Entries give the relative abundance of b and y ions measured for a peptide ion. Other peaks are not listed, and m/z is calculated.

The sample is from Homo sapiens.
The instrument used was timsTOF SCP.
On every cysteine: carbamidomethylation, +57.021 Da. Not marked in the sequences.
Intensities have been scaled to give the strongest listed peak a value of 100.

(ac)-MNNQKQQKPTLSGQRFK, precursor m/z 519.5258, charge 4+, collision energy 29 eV
#1 1033.579 (10) [y9]
#2 936.526 (56) [y8]
#3 914.415 (13) [b7]
#4 835.478 (39) [y7]
#5 722.394 (74) [y6]
#6 635.362 (88) [y5]
#7 578.341 (58) [y4]
#8 517.293 (70) [y9(2+)]
#9 450.282 (81) [y3]
#10 402.144 (51) [b3]
#11 318.185 (100) [y5(2+)]
#12 289.674 (63) [y4(2+)]

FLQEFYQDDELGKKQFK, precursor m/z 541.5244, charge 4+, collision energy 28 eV
#1 956.451 (48) [b7]
#2 848.535 (23) [y7]
#3 828.393 (64) [b6]
#4 749.880 (69) [y12(2+)]
#5 735.451 (62) [y6]
#6 668.349 (80) [y11(2+)]
#7 665.329 (54) [b5]
#8 604.320 (75) [y10(2+)]
#9 550.335 (39) [y4]
#10 546.806 (27) [y9(2+)]
#11 518.261 (54) [b4]
#12 489.293 (50) [y8(2+)]
#13 424.771 (100) [y7(2+)]
#14 422.240 (65) [y3]
#15 389.218 (38) [b3]
#16 368.229 (41) [y6(2+)]
#17 294.181 (64) [y2]
#18 261.160 (65) [b2]

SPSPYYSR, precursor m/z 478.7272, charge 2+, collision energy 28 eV
#1 772.362 (79) [y6]
#2 685.330 (100) [y5]
#3 588.278 (47) [y4]
#4 425.214 (71) [y3]
#5 272.124 (26) [b3]
#6 262.151 (36) [y2]

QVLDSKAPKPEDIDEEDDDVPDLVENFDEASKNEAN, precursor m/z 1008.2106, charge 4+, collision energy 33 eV
#1 1124.485 (53) [y10]
#2 1120.016 (52) [b20(2+)]
#3 1118.480 (9) [y20(2+)]
#4 1070.482 (64) [b19(2+)]
#5 1012.968 (60) [b18(2+)]
#6 977.417 (44) [y9]
#7 896.405 (40) [y16(2+)]
#8 862.390 (53) [y8]
#9 790.365 (9) [y14(2+)]
#10 768.899 (79) [b14(2+)]
#11 742.409 (56) [b7]
#12 733.823 (64) [y13(2+)]
#13 733.348 (66) [y7]
#14 684.289 (74) [y12(2+)]
#15 671.372 (19) [b6]
#16 662.310 (100) [y6]
#17 619.768 (80) [y11(2+)]
#18 597.330 (59) [b11(2+)]
#19 575.278 (76) [y5]
#20 562.746 (97) [y10(2+)]
#21 484.282 (63) [b9(2+)]
#22 456.245 (34) [b4]
#23 447.183 (51) [y4]
#24 341.218 (62) [b3]
#25 333.140 (60) [y3]

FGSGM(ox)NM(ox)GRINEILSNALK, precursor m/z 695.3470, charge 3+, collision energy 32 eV
#1 1001.563 (31) [y9]
#2 968.983 (50) [y18(2+)]
#3 940.472 (60) [y17(2+)]
#4 896.956 (38) [y16(2+)]
#5 794.927 (40) [y14(2+)]
#6 737.906 (70) [y13(2+)]
#7 664.388 (57) [y12(2+)]
#8 663.782 (69) [b12(2+)]
#9 645.393 (32) [y6]
#10 599.261 (100) [b11(2+)]
#11 542.239 (48) [b10(2+)]
#12 532.309 (38) [y5]
#13 349.151 (40) [b4]
#14 331.234 (18) [y3]
#15 260.197 (42) [y2]

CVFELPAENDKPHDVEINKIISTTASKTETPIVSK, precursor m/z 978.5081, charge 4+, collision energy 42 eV
#1 1160.652 (19) [y11]
#2 1002.583 (59) [y9]
#3 874.488 (35) [y8]
#4 652.303 (45) [b11(2+)]
#5 649.301 (37) [b5]
#6 644.398 (48) [y6]
#7 543.350 (78) [y5]
#8 536.217 (89) [b4]
#9 407.175 (81) [b3]
#10 260.106 (66) [b2]
#11 234.145 (100) [y2]

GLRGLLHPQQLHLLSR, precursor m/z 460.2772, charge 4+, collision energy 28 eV
#1 866.521 (40) [y7]
#2 747.462 (58) [b7]
#3 625.378 (79) [y5]
#4 610.404 (74) [b6]
#5 550.820 (93) [b10(2+)]
#6 546.320 (25) [y9(2+)]
#7 497.319 (87) [b5]
#8 488.319 (11) [y4]
#9 486.791 (77) [b9(2+)]
#10 375.235 (60) [y3]
#11 374.235 (100) [b7(2+)]
#12 262.151 (25) [y2]

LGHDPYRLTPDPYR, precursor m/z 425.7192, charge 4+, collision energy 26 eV
#1 952.500 (39) [b8]
#2 647.315 (8) [y5]
#3 639.336 (55) [y10(2+)]
#4 527.277 (39) [b9(2+)]
#5 520.251 (57) [b5]
#6 509.277 (100) [y8(2+)]
#7 476.754 (68) [b8(2+)]
#8 435.235 (42) [y3]
#9 420.212 (88) [b7(2+)]
#10 324.161 (73) [y5(2+)]
#11 308.172 (9) [b3]